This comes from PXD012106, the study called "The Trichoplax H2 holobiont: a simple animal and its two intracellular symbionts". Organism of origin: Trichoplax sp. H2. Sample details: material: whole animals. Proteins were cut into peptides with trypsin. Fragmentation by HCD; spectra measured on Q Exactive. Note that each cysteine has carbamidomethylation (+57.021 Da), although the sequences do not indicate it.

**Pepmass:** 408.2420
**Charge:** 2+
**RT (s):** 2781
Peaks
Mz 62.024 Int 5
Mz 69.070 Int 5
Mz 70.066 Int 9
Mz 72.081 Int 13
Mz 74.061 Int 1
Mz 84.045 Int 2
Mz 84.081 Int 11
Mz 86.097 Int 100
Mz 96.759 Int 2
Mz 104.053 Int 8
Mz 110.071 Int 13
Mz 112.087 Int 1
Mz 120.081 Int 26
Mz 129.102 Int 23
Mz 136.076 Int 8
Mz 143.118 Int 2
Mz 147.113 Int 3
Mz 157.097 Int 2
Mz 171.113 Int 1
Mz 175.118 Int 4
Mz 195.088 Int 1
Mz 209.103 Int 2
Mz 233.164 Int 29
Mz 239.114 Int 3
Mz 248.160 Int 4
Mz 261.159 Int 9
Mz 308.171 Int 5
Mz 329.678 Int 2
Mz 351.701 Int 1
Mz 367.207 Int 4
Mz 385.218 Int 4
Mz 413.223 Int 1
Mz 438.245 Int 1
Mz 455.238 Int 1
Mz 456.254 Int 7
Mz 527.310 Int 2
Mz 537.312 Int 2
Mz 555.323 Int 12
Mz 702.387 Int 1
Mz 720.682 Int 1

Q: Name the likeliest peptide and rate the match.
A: IFVAHTK [near certain]

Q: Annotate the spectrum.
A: {"immonium V": 72.081, "immonium T": 74.061, "immonium K-NH3": 84.081, "immonium L/I": 86.097, "immonium H": 110.071, "immonium F": 120.081, "y1-H2O": 129.102, "int VA-CO": 143.118, "y1": 147.113, "int VA": 171.113, "int AH": 209.103, "a2": 233.164, "int HT": 239.114, "y2": 248.160, "b2": 261.159, "int VAH": 308.171, "y6²⁺": 351.701, "y3-H2O": 367.207, "y3": 385.218, "y4-H2O": 438.245, "int FVAH": 455.238, "y4": 456.254, "y5-H2O": 537.312, "y5": 555.323, "y6": 702.387}

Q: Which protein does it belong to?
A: Glutathione S-transferase omega (TRIADDRAFT_16556, B3SDJ9, Trichoplax adhaerens), residues 91 to 97.

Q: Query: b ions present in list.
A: b2.

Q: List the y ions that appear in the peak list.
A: y1, y2, y3, y4, y5 and y6.

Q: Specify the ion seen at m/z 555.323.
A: m/z 555.323 represents y5, namely the last 5 residues (VAHTK), charge 1+.